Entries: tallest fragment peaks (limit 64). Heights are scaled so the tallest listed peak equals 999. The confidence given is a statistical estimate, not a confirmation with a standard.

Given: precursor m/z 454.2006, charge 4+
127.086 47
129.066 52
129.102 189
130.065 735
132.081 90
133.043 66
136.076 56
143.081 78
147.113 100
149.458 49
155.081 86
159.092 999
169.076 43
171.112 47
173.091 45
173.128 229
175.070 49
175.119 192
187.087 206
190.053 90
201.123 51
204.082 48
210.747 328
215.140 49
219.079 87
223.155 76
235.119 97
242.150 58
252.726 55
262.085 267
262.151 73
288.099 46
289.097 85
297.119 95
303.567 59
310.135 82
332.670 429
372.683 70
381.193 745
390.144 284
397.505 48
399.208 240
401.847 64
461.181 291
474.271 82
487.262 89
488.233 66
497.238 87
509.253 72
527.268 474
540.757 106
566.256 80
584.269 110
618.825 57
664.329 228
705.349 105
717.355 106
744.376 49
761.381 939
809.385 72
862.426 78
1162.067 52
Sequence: TC[Carbamidomethyl]QAWSSMTPHQHSR
Estimated probability: 0.99
Modifications: carbamidomethylation on C2
Calculated mass: 1812.7784 Da
Explained intensity: 61%
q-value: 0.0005
Measured neutral mass: 1812.773 Da
Fragment assignments: y(1) +R (175.119), y(2) +S (262.151), y(3) +H (399.208), y(4) +Q (527.268), y(5) +H (664.329), y(5) 2+ (332.670), y(6) +P (761.381), y(6) 2+ (381.193), y(7) +T (862.426), y(8) 2+ +M (497.238), y(9) 2+ +S (540.757), y(10) 2+ +S (584.269), b(2) +TC[Carbamidomethyl] (262.085), b(3) +Q (390.144), b(4) +A (461.181), y(4)-H2O (509.253), y(6)-NH3 2+ (372.683), y(8)-H2O 2+ (488.233), internal SS (175.070), internal SM (219.079), internal PH (235.119), internal C[Carbamidomethyl]Q (289.097), imm C(cam) (133.043), imm W (159.092)

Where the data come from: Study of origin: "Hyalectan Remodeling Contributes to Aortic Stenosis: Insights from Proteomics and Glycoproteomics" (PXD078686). Organism(s): Homo sapiens. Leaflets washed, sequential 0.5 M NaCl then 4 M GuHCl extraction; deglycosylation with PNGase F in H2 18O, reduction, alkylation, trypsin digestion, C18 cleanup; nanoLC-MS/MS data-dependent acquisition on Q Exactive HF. Sample conditions: material: aortic valve leaflet; extract: 4 M guanidine hydrochloride extract (core matrisome), deglycosylated. The peptides come from proteins digested with trypsin. Recorded with HCD fragmentation (instrument: Q Exactive HF).